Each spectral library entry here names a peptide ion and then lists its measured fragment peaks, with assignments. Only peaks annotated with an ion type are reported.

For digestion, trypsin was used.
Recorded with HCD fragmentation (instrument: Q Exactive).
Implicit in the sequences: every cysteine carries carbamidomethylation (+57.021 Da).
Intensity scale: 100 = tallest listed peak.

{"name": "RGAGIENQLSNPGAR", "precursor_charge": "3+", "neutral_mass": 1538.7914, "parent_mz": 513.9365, "mzs": [155.081,157.108,173.128,175.119,183.113,200.619,201.124,226.082,243.108,244.093,303.177,349.682,383.202,400.229,413.713,427.279,455.272,461.738,497.241,556.318,584.314,601.304,670.357,698.354,714.390,798.418,809.388,826.415], "intensities": [4,3,31,26,37,5,37,25,5,3,3,4,9,50,4,19,66,3,3,11,42,100,3,23,34,5,10,35], "label": ["internal PG","y1-H2O","internal LS-CO","y1","internal LS-H2O","y4(2+)","internal LS","internal EN-H2O","internal NQ","internal EN","y3","b7(2+)","y4-NH3","y4","b8(2+)","a5","b5","b9-NH3(2+)","y5-NH3","a6","b6","y6","a7","b7","y7","a8","b8-NH3","b8"]}
Probability: 99%

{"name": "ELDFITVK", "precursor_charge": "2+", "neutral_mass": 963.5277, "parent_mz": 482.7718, "mzs": [72.081,74.061,84.045,84.081,86.097,88.040,102.056,120.081,129.102,130.086,147.113,173.128,201.124,215.139,225.123,233.165,235.107,246.181,261.160,263.103,340.151,347.229,362.207,376.185,460.312,477.235,487.216,607.382,722.409], "intensities": [27,4,16,23,100,9,10,91,33,18,40,8,7,33,14,10,17,17,5,10,15,40,3,4,28,5,3,11,12], "label": ["imm. V","imm. T","imm. E-H2O","imm. K-NH3","imm. L/I","imm. D","a1","imm. F","y1-H2O","y1-NH3","y1","internal TV-CO","internal TV","a2","b2-H2O","internal FI-CO","internal DF-CO","y2","internal FI","internal DF","b3-H2O","y3","internal FIT","internal LDF","y4","internal DFIT","b4-H2O","y5","y6"]}
Probability: 99%

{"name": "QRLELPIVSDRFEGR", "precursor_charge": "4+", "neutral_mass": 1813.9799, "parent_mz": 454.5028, "mzs": [158.092,175.119,191.118,232.140,268.139,332.681,392.546,433.709,483.243,499.299,509.283,510.270,527.293,539.786,588.312,612.385,640.375,849.383], "intensities": [8,67,44,33,6,14,23,21,74,21,7,15,100,37,48,13,60,6], "label": ["y1-NH3","y1","b3-NH3(2+)","y2","b2-NH3","y5(2+)","y10(3+)","y7(2+)","y8(2+)","a4","b4-H2O","b4-NH3","b4","y9(2+)","y10(2+)","a5","b5","y7-NH3"]}
Probability: 99%

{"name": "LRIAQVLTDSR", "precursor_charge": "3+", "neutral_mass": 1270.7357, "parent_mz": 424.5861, "mzs": [88.040,101.071,112.087,158.092,175.119,187.144,200.139,215.139,228.134,245.125,253.165,262.150,270.192,291.689,341.220,377.178,383.275,426.317,454.312,469.287,478.224,554.378,573.297,582.371,591.308,653.444,664.411,681.439,690.378], "intensities": [2,9,2,7,30,5,17,5,5,4,6,100,6,6,2,11,5,2,16,5,51,7,7,52,28,30,5,38,8], "label": ["imm. D","imm. Q","imm. R-NH3","y1-NH3","y1","internal LT-CO","internal QV-CO","internal LT","internal QV","y2-NH3","b2-NH3","y2","b2","b5(2+)","b6(2+)","y3","b3","a4","b4","internal RIAQ","y4","a5","y5-H2O","b5","y5","a6","b6-NH3","b6","y6"]}
Probability: 99%